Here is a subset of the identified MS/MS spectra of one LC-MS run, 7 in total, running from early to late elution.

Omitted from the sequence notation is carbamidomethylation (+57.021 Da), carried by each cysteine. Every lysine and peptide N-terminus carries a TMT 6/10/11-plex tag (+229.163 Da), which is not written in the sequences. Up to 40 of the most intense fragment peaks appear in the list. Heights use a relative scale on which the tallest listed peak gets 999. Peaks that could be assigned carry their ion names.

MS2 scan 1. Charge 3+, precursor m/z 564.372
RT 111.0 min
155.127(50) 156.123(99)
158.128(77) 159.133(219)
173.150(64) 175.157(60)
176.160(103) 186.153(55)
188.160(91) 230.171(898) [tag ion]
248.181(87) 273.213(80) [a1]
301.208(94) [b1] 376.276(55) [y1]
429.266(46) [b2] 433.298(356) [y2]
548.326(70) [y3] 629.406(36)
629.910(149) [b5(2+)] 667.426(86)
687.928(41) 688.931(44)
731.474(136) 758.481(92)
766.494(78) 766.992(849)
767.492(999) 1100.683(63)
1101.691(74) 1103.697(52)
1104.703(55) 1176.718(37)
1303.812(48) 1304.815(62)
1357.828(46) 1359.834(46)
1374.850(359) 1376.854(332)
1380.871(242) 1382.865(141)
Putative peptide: AQKKDGK
Certainty: 0.90
Alternatives: none close

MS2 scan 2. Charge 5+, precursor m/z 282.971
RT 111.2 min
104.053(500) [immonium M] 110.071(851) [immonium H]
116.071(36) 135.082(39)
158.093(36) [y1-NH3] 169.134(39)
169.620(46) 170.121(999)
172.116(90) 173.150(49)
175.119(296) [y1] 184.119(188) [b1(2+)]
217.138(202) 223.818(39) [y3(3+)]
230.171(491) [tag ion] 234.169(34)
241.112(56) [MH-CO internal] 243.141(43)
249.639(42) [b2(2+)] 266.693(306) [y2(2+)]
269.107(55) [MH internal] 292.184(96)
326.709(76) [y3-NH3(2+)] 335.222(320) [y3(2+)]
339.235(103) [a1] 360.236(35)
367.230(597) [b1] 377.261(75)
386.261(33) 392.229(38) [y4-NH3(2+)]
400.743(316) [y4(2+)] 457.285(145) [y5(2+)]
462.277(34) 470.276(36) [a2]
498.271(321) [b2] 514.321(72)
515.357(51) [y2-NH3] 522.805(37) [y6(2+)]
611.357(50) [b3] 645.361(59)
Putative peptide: HMIMHKR
Certainty: 0.99
Alternatives: none close

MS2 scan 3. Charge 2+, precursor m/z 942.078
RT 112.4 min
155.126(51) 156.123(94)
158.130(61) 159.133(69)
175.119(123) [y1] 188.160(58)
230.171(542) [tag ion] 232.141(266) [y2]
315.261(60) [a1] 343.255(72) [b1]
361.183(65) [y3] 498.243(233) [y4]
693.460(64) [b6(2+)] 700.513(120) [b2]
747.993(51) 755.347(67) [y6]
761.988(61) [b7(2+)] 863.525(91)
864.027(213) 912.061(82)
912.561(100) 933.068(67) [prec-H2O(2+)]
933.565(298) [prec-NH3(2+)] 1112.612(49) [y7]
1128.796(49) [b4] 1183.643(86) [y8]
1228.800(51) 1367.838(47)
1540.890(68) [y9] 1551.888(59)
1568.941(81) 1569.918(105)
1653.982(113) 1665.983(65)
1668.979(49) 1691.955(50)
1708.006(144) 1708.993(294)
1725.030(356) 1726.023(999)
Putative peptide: LKAKQEHEGR
Certainty: 0.99
Alternatives: none close

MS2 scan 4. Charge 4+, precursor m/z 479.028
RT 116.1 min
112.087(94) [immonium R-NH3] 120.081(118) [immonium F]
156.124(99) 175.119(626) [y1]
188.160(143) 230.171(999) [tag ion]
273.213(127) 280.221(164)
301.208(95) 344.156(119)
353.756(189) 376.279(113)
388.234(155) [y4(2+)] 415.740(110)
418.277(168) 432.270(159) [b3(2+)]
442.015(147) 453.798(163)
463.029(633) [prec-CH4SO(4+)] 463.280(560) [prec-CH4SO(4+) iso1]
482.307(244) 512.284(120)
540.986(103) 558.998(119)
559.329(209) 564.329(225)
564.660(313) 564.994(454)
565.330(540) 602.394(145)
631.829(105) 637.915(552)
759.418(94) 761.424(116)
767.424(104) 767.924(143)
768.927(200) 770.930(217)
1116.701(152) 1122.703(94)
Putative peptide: KFEQM[+15.9949]KQDR
Certainty: 0.90
Alternatives: none close

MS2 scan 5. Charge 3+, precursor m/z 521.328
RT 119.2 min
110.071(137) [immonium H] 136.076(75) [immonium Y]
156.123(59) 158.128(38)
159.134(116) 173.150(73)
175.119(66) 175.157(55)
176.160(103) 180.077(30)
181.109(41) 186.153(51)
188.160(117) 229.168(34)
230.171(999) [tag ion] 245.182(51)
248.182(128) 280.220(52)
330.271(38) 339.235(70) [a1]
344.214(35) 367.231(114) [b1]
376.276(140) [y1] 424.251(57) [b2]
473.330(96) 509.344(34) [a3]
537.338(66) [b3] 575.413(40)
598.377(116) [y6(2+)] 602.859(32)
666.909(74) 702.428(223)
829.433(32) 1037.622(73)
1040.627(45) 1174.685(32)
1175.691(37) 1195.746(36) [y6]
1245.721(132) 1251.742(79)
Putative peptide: HGLYEKK
Certainty: 0.98
Alternatives: none close

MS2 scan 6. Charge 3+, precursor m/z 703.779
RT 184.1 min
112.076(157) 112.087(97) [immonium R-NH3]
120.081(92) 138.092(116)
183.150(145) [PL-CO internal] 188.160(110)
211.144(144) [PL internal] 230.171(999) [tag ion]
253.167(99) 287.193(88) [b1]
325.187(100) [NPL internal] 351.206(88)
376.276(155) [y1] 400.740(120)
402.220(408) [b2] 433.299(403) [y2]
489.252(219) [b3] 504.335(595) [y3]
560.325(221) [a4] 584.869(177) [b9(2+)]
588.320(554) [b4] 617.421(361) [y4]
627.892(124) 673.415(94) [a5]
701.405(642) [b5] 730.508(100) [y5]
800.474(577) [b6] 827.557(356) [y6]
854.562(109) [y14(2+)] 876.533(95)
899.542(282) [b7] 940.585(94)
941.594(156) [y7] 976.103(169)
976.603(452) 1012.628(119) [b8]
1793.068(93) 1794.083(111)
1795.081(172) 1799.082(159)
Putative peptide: GDSVIVVLRNPLIAGK
Certainty: 0.99
Alternatives: none close

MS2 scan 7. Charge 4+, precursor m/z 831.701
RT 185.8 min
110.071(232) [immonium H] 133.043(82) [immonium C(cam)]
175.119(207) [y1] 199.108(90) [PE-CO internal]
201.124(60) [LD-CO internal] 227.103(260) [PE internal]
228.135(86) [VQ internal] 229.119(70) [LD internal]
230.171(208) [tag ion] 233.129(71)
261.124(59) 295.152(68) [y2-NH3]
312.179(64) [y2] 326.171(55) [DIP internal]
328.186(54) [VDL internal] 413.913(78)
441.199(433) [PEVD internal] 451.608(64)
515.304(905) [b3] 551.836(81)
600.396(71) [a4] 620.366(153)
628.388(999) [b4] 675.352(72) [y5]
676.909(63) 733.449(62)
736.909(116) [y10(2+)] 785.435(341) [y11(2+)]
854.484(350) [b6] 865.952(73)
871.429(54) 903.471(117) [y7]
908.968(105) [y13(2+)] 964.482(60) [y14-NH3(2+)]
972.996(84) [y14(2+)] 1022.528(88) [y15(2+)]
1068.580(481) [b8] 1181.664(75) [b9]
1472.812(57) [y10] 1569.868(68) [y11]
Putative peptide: GLDIPEVDLVVQSCPPKDVESYIHR
Certainty: 0.99
Alternatives: none close

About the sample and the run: The material is from Mus musculus. The study asks how a stem-loop in the 5' UTR of mouse Hoxa9 mRNA recruits ribosomes through rRNA expansion segment ES9S. RNA-protein complexes were pulled down with 4xS1m-aptamer fusion RNAs (Hoxa9 elements P3 and P4 in C3H/10T1/2 cell lysate; Hoxa9 IRES180 and an unrelated viral IRES in E11.5 embryo lysate) against an aptamer-only control, and quantified by TMT 6plex. 4xS1m aptamer RNA affinity pulldown from cryomilled lysates, RNase A elution, reduction/alkylation, trypsin digestion, C18 desalting, TMT 6plex labelling; nano-UPLC C18 180 min gradient, Orbitrap Elite data-dependent top-15 HCD. Experimental condition: strain: C3H/10T1/2; material: cell lysate; extract: 4xS1m aptamer RNA pulldown, RNase A eluate. Proteolysis: trypsin. Note that the data were acquired on LTQ Orbitrap Elite with HCD fragmentation.